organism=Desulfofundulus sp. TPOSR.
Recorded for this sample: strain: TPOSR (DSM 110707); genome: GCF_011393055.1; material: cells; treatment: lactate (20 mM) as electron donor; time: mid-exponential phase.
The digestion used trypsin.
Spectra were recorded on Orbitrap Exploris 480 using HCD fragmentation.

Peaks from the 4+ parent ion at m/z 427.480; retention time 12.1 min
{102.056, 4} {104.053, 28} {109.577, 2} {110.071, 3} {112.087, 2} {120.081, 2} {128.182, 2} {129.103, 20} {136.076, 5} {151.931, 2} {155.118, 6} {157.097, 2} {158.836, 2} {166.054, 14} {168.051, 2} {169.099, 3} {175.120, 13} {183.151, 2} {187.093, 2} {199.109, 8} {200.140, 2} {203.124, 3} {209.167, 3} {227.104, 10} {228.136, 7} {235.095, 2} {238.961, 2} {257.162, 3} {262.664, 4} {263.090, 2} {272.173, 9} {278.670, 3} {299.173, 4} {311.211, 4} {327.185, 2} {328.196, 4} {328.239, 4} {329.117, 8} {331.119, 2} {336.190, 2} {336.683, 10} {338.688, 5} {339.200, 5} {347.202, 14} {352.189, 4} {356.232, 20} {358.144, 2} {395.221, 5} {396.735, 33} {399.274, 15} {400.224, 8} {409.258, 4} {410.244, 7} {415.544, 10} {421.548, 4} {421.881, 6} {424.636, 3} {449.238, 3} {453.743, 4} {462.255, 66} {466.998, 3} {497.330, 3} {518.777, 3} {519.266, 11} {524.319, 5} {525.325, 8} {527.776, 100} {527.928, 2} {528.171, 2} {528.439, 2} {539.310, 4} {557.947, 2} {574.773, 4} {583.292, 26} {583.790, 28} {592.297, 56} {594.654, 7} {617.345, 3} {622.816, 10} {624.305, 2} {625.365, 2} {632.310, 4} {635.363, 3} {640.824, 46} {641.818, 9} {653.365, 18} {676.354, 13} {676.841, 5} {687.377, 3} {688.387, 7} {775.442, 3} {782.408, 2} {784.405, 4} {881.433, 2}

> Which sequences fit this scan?
KAGVAPEMMVHRGPAR, probability 0.99

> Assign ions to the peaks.
y1 (175.120) | y5 2+ (278.670) | y6 2+ (347.202) | y7 2+ (396.735) | y8 2+ (462.255) | y9 2+ (527.776) | y9 3+ (352.189) | y10 2+ (592.297) | y11 2+ (640.824) | b2 (200.140) | b3 (257.162) | b4 (356.232) | b6 (524.319) | b6 2+ (262.664) | b7 (653.365) | b7 2+ (327.185) | b8 (784.405) | y5-NH3 (539.310) | y6-NH3 2+ (338.688) | y7-NH3 (775.442) | y8-NH3 2+ (453.743) | y9-NH3 2+ (519.266) | y10-H2O 2+ (583.292) | y11-NH3 2+ (632.310) | b4-NH3 (339.200) | b5-H2O (409.258) | b5-NH3 (410.244) | a7 (625.365) | internal GV-CO (129.103) | internal GV (157.097) | internal AP (169.099) | internal PE-CO (199.109) | internal PE (227.104) | internal AGV (228.136) | internal MM-CO (235.095) | internal MM (263.090) | internal AGVA (299.173) | internal PEM (358.144) | imm(E) (102.056) | imm(M) (104.053) | imm(H) (110.071) | imm(R-NH3) (112.087) | y10-H2O 2+ isotope (583.790)

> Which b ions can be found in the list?
b2, b3, b4, b6, b7 and b8.

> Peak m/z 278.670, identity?
mz=278.670; ion=y5 2+; description=the last 5 residues (RGPAR), charge 2+

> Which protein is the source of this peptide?
Dihydroxy-acid dehydratase (ilvD, A0A6N7INU7, Desulfofundulus thermobenzoicus), residues 389 to 404.